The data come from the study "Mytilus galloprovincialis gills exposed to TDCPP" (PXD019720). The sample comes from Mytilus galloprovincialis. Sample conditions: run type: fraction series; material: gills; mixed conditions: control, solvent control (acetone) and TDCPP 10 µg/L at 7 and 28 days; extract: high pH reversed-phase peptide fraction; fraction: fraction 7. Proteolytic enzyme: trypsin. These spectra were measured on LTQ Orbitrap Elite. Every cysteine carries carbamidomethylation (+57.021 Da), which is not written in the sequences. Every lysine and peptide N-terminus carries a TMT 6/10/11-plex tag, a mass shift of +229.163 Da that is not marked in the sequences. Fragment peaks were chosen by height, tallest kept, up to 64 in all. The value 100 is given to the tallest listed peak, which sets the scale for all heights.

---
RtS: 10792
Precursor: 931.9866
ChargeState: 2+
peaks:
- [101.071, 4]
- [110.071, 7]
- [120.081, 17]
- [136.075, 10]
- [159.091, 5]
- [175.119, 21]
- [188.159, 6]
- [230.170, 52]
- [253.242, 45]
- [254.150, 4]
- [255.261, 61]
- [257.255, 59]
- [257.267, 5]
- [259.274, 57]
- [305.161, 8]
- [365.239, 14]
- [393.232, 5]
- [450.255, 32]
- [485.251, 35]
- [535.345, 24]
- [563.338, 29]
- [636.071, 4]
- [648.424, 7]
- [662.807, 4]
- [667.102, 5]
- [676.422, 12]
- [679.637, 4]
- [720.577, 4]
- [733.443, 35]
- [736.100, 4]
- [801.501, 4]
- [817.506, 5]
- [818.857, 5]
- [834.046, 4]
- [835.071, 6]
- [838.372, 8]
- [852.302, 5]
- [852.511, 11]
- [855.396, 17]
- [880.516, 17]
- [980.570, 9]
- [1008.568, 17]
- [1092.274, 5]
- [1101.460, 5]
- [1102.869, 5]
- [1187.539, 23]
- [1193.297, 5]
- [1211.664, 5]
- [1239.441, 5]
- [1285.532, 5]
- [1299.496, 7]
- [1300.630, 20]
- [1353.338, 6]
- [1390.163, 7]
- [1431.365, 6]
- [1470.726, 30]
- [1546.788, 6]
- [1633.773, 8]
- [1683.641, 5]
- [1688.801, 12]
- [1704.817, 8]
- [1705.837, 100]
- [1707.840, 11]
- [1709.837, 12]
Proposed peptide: YGLIGFQPGTDYFR
ID confidence: confident, 99%
Modifications: only the fixed ones
Calculated mass: 1861.9566 Da
Precursor error: +1.1 ppm
Matched intensity: 47%
Backbone bonds with an ion: 9 of 13
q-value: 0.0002
Protein: Protocadherin Fat 4 (MGAL_10B040811, A0A8B6CNR6)
Residues: 2203-2216
Species: Mytilus galloprovincialis
Order taken from the database: P8-D11, Y12-F13
Peak annotations: 101.071 (imm. Q), 120.081 (imm. F), 136.075 (imm. Y), 175.119 (y1), 230.170 (intact tag), 305.161 (y2-NH3), 365.239 (a1), 393.232 (b1), 450.255 (b2), 485.251 (y3), 535.345 (a3), 563.338 (b3), 648.424 (a4), 676.422 (b4), 733.443 (b5), 838.372 (y7-NH3), 852.511 (a6), 855.396 (y7), 880.516 (b6), 980.570 (a7), 1008.568 (b7), 1187.539 (y10), 1300.630 (y11), 1470.726 (y13)